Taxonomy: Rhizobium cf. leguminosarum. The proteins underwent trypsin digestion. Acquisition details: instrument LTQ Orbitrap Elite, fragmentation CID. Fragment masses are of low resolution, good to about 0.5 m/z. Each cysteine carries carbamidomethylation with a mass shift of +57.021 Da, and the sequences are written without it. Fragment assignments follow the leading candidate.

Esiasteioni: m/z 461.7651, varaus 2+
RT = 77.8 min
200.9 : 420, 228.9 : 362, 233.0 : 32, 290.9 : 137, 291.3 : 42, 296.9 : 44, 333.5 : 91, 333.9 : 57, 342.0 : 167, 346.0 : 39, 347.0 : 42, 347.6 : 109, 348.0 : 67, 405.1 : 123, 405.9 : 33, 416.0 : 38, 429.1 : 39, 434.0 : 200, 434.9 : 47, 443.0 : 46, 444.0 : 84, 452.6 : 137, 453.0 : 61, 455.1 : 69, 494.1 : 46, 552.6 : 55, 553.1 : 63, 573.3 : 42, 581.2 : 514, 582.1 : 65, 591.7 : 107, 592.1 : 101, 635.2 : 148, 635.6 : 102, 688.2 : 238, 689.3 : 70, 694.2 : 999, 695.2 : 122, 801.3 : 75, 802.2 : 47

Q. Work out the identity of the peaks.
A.
m/z 494.1: y(4)
m/z 581.2: y(5)
m/z 290.9: y(5) 2+
m/z 694.2: y(6)
m/z 347.6: y(6) 2+
m/z 228.9: b(2)
m/z 342.0: b(3)
m/z 429.1: b(4)
m/z 592.1: b(5)
m/z 200.9: a(2)
m/z 452.6: precursor-H2O 2+
m/z 582.1: y(5) 13C
m/z 695.2: y(6) 13C

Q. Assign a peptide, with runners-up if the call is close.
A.
1. DLLSYIAK (probable)